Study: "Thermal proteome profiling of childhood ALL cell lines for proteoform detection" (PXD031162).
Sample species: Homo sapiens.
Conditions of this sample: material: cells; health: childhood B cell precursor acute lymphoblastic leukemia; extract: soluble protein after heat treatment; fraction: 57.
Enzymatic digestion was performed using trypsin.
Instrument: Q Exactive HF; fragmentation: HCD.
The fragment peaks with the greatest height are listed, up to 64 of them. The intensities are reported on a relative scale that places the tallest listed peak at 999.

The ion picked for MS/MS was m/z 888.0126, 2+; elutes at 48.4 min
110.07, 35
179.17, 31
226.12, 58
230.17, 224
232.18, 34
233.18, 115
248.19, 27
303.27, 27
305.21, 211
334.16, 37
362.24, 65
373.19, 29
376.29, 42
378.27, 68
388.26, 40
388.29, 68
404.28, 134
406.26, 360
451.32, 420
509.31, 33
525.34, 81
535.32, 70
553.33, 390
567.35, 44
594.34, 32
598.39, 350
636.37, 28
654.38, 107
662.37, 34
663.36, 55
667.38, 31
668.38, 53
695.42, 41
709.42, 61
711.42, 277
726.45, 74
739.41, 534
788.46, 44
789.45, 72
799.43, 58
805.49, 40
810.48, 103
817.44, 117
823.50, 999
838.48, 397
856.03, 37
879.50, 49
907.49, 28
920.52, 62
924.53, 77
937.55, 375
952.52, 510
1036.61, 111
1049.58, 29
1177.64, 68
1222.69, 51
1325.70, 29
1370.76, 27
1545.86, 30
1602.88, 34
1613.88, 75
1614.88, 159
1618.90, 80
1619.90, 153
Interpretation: (+304.21)-TFWVNPQFK(+304.21) - 99%
Elemental formula: C74[13C]14H129N15[15N]4O19 | Calculated mass: 1774.0063 Da | Error: +2.4 ppm | Intensity explained: 72% | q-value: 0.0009 | Protein match: Calpain-1 catalytic subunit (CAPN1, P07384) | Protein positions: 390-398 | Specificity: one end was not made by the enzyme | Order not shown by the fragments: none
What each peak is:
110.07, 35 (?)
179.17, 31 (?)
226.12, 58 (PQ internal)
230.17, 224 (?)
232.18, 34 (?)
233.18, 115 (?)
248.19, 27 (?)
303.27, 27 (?)
305.21, 211 (intact tag)
334.16, 37 (FW internal)
362.24, 65 (?)
373.19, 29 (PQF internal)
376.29, 42 (?)
378.27, 68 (a1)
388.26, 40 (?)
388.29, 68 (?)
404.28, 134 (?)
406.26, 360 (b1)
451.32, 420 (y1)
509.31, 33 (?)
525.34, 81 (a2)
535.32, 70 (b2-H2O)
553.33, 390 (b2)
567.35, 44 (?)
594.34, 32 (?)
598.39, 350 (y2)
636.37, 28 (?)
654.38, 107 (?)
662.37, 34 (?)
663.36, 55 (?)
667.38, 31 (?)
668.38, 53 (?)
695.42, 41 (?)
709.42, 61 (y3-NH3)
711.42, 277 (a3)
726.45, 74 (y3)
739.41, 534 (b3)
788.46, 44 (?)
789.45, 72 (?)
799.43, 58 (?)
805.49, 40 (y4-H2O)
810.48, 103 (a4)
817.44, 117 (?)
823.50, 999 (y4)
838.48, 397 (b4)
856.03, 37 (?)
879.50, 49 (precursor-NH3++)
907.49, 28 (?)
920.52, 62 (y5-NH3)
924.53, 77 (a5)
937.55, 375 (y5)
952.52, 510 (b5)
1036.61, 111 (y6)
1049.58, 29 (b6)
1177.64, 68 (b7)
1222.69, 51 (y7)
1325.70, 29 (?)
1370.76, 27 (?)
1545.86, 30 (?)
1602.88, 34 (?)
1613.88, 75 (?)
1614.88, 159 (?)
1618.90, 80 (?)
1619.90, 153 (?)